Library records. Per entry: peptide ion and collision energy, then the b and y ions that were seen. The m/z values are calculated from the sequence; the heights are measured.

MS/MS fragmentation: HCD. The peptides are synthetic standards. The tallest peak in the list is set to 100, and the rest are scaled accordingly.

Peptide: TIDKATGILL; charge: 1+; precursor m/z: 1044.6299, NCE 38
800.451, int 18 "b8" | 687.367, int 20 "b7" | 630.346, int 15 "b6" | 529.298, int 100 "b5" | 458.261, int 26 "b4" | 330.166, int 51 "b3" | 245.186, int 12 "y2" | 215.139, int 66 "b2"

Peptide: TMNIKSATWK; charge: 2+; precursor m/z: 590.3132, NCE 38
947.531, int 49 "y8" | 847.434, int 7 "b8" | 833.488, int 33 "y7" | 746.387, int 10 "b7" | 720.404, int 90 "y6" | 675.349, int 5 "b6" | 592.309, int 79 "y5" | 539.789, int 13 "y9++" | 505.277, int 19 "y4" | 474.269, int 19 "y8++"
460.222, int 14 "b4" | 434.240, int 27 "y3" | 417.248, int 5 "y7++" | 360.706, int 9 "y6++" | 347.138, int 76 "b3" | 338.178, int 4 "b6++" | 333.192, int 48 "y2" | 233.095, int 88 "b2" | 147.113, int 100 "y1"

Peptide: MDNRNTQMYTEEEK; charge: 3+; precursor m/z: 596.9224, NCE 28
1154.472, int 2 "b9" | 1057.451, int 7 "y8" | 991.408, int 18 "b8" | 929.392, int 100 "y7" | 860.368, int 39 "b7" | 829.360, int 73 "y13++" | 821.827, int 5 "b13++" | 798.352, int 86 "y6" | 771.846, int 35 "y12++" | 732.309, int 19 "b6"
714.825, int 4 "y11++" | 635.288, int 65 "y5" | 631.262, int 12 "b5" | 628.263, int 3 "b10++" | 534.241, int 17 "y4" | 517.219, int 4 "b4" | 496.208, int 10 "b8++" | 465.200, int 5 "y7++" | 430.688, int 27 "b7++" | 405.198, int 7 "y3"
399.679, int 14 "y6++" | 366.658, int 17 "b6++" | 318.148, int 3 "y5++" | 316.134, int 2 "b5++" | 276.155, int 14 "y2" | 247.075, int 15 "b2" | 147.113, int 13 "y1"

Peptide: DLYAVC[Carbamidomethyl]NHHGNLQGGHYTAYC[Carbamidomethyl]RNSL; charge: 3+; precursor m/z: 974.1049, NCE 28
1346.598, int 1 "y23++" | 1265.067, int 3 "y22++" | 1229.548, int 3 "y21++" | 1180.014, int 7 "y20++" | 1147.520, int 4 "y9" | 1099.999, int 2 "y19++" | 1042.977, int 3 "y18++" | 984.457, int 6 "y8" | 974.448, int 100 "y17++" | 905.918, int 4 "y16++"
887.397, int 4 "b16++" | 883.409, int 2 "y7" | 812.372, int 2 "y6" | 761.846, int 2 "b13++" | 699.815, int 2 "y12++" | 649.309, int 2 "y5" | 642.793, int 2 "y10++" | 562.287, int 1 "b5" | 463.219, int 5 "b4" | 392.182, int 6 "b3"
229.118, int 2 "b2"

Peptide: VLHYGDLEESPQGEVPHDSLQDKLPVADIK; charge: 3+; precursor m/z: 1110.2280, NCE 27
1675.901, int 14 "y15" | 1653.776, int 29 "b15" | 1490.233, int 14 "y27++" | 1408.701, int 29 "y26++" | 1143.532, int 29 "b10" | 1137.092, int 14 "y21++" | 1093.576, int 29 "y20++" | 1056.500, int 29 "b9" | 927.457, int 14 "b8" | 883.561, int 14 "y8"
838.454, int 71 "y15++" | 798.414, int 14 "b7" | 685.330, int 14 "b6" | 642.382, int 57 "y6" | 513.282, int 29 "b4" | 350.219, int 100 "b3" | 260.197, int 43 "y2"